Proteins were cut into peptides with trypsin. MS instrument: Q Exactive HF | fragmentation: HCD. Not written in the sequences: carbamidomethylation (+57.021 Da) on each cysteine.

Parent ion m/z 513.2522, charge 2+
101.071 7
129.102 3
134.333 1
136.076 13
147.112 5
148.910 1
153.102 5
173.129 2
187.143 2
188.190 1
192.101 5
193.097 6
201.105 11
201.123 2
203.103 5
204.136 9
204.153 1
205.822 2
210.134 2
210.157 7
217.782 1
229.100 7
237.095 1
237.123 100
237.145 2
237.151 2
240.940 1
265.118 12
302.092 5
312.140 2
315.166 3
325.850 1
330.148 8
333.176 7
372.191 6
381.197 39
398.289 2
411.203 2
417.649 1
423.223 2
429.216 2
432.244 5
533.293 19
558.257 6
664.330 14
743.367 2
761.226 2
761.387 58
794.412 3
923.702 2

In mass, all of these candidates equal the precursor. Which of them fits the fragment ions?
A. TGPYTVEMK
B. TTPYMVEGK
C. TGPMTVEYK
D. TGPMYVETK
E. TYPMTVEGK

E, TYPMTVEGK.

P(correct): 99%
Identified fragments: 129.102 [y1-H2O] | 136.076 [Y immonium] | 147.112 [y1] | 173.129 [internal TV-CO] | 201.105 [internal PM-CO] | 201.123 [internal TV] | 204.136 [y2] | 229.100 [internal PM] | 237.123 [a2] | 265.118 [b2] | 315.166 [y3-H2O] | 330.148 [internal PMT] | 333.176 [y3] | 372.191 [y7-H2O++] | 381.197 [y7++] | 429.216 [internal PMTV] | 432.244 [y4] | 533.293 [y5] | 558.257 [internal PMTVE] | 664.330 [y6] | 743.367 [y7-H2O] | 761.387 [y7]